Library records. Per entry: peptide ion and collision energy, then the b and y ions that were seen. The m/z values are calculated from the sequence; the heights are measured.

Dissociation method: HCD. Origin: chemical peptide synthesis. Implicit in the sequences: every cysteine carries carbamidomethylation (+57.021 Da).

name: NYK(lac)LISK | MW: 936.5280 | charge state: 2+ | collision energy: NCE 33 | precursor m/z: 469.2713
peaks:
147.113 [36] (y1)
234.145 [99] (y2)
278.114 [7] (b2)
330.718 [2] (y5^2)
347.229 [57] (y3)
396.219 [2] (b6^2)
412.250 [11] (y6^2)
460.313 [64] (y4)
478.230 [32] (b3)
591.314 [4] (b4)
660.429 [100] (y5)
791.430 [6] (b6)
823.492 [20] (y6)
$$$$

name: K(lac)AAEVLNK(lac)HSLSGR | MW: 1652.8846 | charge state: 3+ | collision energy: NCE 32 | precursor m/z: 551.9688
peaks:
175.119 [13] (y1)
232.140 [4] (y2)
272.160 [44] (b2)
319.172 [16] (y3)
328.677 [10] (y6^2)
343.198 [39] (b3)
428.735 [8] (y7^2)
432.257 [20] (y4)
472.240 [22] (b4)
485.757 [25] (y8^2)
499.779 [5] (b8^2)
519.289 [44] (y5)
542.299 [30] (y9^2)
568.309 [2] (b9^2)
571.309 [8] (b5)
591.833 [31] (y10^2)
656.347 [72] (y6)
656.354 [72] (y11^2)
668.367 [1] (b11^2)
691.873 [100] (y12^2)
727.392 [42] (y13^2)
798.436 [1] (b7)
856.464 [21] (y7)
970.506 [23] (y8)
998.552 [2] (b8)
1083.591 [11] (y9)
1135.611 [1] (b9)
1182.659 [4] (y10)
1222.643 [1] (b10)
1311.702 [2] (y11)
$$$$

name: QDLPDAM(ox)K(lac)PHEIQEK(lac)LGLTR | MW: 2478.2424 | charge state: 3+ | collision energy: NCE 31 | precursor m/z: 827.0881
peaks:
175.119 [26] (y1)
244.093 [100] (b2)
357.177 [55] (b3)
389.251 [3] (y3)
446.272 [24] (y4)
494.226 [18] (b8^2)
559.356 [7] (y5)
569.257 [3] (b5)
698.383 [7] (y11^2)
732.345 [9] (b12^2)
746.910 [12] (y12^2)
759.472 [2] (y6)
846.968 [10] (y13^2)
888.515 [22] (y7)
956.004 [16] (y15^2)
1013.517 [15] (y16^2)
1016.573 [45] (y8)
1062.044 [66] (y17^2)
1118.586 [21] (y18^2)
1258.700 [9] (y10)
1350.599 [3] (b11)
1395.759 [1] (y11)
1492.812 [33] (y12)
$$$$

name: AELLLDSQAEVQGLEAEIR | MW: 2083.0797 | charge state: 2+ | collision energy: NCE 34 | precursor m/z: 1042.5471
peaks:
175.119 [29] (y1)
201.087 [57] (b2)
288.203 [30] (y2)
314.171 [100] (b3)
417.246 [6] (y3)
427.255 [34] (b4)
488.283 [22] (y4)
540.339 [6] (b5)
617.325 [19] (y5)
655.366 [6] (b6)
715.368 [15] (y13^2)
730.409 [5] (y6)
787.431 [48] (y7)
915.489 [41] (y8)
941.494 [2] (b9)
1014.558 [46] (y9)
1143.600 [52] (y10)
1214.638 [73] (y11)
1342.696 [20] (y12)
1429.728 [52] (y13)
1544.755 [68] (y14)
1657.839 [33] (y15)
1770.923 [5] (y16)
$$$$

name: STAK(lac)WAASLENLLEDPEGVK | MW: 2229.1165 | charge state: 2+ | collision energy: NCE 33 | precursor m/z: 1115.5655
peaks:
147.113 [4] (y1)
189.087 [6] (b2)
246.181 [1] (y2)
260.124 [3] (b3)
303.203 [14] (y3)
432.245 [6] (y4)
460.240 [19] (b4)
529.298 [100] (y5)
557.293 [3] (y10^2)
559.280 [1] (b10^2)
616.301 [1] (b11^2)
644.325 [20] (y6)
646.320 [12] (b5)
717.357 [12] (b6)
773.368 [16] (y7)
788.394 [6] (b7)
875.426 [2] (b8)
886.452 [15] (y8)
999.536 [7] (y9)
1113.579 [12] (y10)
1242.621 [14] (y11)
1344.679 [2] (b12)
1355.705 [9] (y12)
1442.737 [20] (y13)
1513.774 [19] (y14)
1584.812 [17] (y15)
1586.806 [1] (b14)
1770.891 [7] (y16)
$$$$

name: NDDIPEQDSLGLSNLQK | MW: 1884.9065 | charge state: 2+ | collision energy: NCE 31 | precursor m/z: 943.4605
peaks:
147.113 [5] (y1)
230.077 [80] (b2)
275.171 [6] (y2)
345.104 [100] (b3)
388.255 [3] (y3)
458.188 [9] (b4)
502.298 [4] (y4)
555.241 [1] (b5)
589.330 [12] (y5)
601.822 [1] (y11^2)
702.414 [6] (y6)
714.870 [16] (y13^2)
759.436 [21] (y7)
771.412 [1] (y14^2)
812.342 [1] (b7)
872.520 [5] (y8)
927.369 [1] (b8)
959.552 [12] (y9)
1014.401 [1] (b9)
1074.579 [14] (y10)
1127.485 [1] (b10)
1202.638 [8] (y11)
1331.680 [3] (y12)
1428.733 [51] (y13)
1541.817 [1] (y14)
1656.844 [1] (y15)
$$$$

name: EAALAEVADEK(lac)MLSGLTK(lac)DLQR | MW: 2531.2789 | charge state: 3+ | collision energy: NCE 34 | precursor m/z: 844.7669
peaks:
175.119 [44] (y1)
201.087 [26] (b2)
272.124 [30] (b3)
303.178 [13] (y2)
385.208 [19] (b4)
416.262 [24] (y3)
456.245 [10] (b5)
531.289 [29] (y4)
585.288 [13] (b6)
600.293 [6] (b11^2)
684.356 [12] (b7)
731.405 [35] (y5)
755.393 [6] (b8)
832.452 [58] (y6)
870.420 [8] (b9)
889.454 [8] (y14^2)
945.536 [17] (y7)
999.463 [9] (b10)
1002.558 [69] (y8)
1089.590 [100] (y9)
1199.579 [11] (b11)
1202.674 [38] (y10)
1330.620 [5] (b12)
1333.714 [22] (y11)
1533.830 [4] (y12)
$$$$

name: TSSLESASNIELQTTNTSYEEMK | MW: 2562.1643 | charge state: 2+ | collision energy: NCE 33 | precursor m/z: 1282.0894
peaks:
147.113 [31] (y1)
189.087 [22] (b2)
276.119 [30] (b3)
278.153 [51] (y2)
536.238 [58] (y4)
699.302 [45] (y5)
786.334 [58] (y6)
887.382 [54] (y7)
1001.424 [61] (y8)
1102.472 [54] (y9)
1203.520 [100] (y10)
1331.578 [27] (y11)
1444.662 [30] (y12)
1573.705 [58] (y13)
$$$$